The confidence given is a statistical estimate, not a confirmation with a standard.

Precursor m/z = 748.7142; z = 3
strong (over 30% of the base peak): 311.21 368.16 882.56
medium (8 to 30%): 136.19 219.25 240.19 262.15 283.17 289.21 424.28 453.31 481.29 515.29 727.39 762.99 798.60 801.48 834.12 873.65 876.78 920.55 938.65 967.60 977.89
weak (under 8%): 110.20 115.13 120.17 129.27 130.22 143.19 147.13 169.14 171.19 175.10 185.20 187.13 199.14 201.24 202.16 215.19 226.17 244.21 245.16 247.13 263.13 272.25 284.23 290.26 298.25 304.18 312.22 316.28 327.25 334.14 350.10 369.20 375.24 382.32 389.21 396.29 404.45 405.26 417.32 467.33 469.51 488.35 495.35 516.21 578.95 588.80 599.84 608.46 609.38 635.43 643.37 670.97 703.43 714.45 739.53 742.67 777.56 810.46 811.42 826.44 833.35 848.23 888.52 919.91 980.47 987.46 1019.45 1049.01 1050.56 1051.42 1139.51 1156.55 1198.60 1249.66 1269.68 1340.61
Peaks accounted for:
* 110.20 = immonium H
* 120.17 = a1
* 136.19 = immonium Y
* 175.10 = y1
* 283.17 = a2
* 289.21 = y2
* 311.21 = b2
* 368.16 = b3
* 369.20 = b3 13C
* 424.28 = y10 3+
* 453.31 = a4
* 481.29 = b4
* 515.29 = y4
* 516.21 = y4 13C
* 635.43 = y10 2+
* 643.37 = y5
* 670.97 = y11 2+
* 714.45 = y6
* 727.39 = y12 2+
* 762.99 = y13 2+
* 798.60 = y14 2+
* 801.48 = y7
* 834.12 = y15 2+
* 873.65 = y16-H2O 2+
* 882.56 = y16 2+
* 920.55 = y8-H2O
* 938.65 = y8
* 967.60 = y18 2+
* 1156.55 = y9
* 1269.68 = y10
Call: M(ox)YGLPAAAIAIW(diox)HSAKPENR (0.90)
Formula: C100H154N28O29S | Calculated mass: 2243.1157 Da | Error: +2.2 ppm | Bonds covered: 17 of 19 | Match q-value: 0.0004

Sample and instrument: This one is from Salmonella phage SPN3US. Experimental condition: material: cells; medium: M9CA medium with glucose. The enzyme used for digestion was trypsin. Tandem mass spectra were obtained on Orbitrap Fusion Lumos. MS2 resolution: low (0.5 m/z tolerance).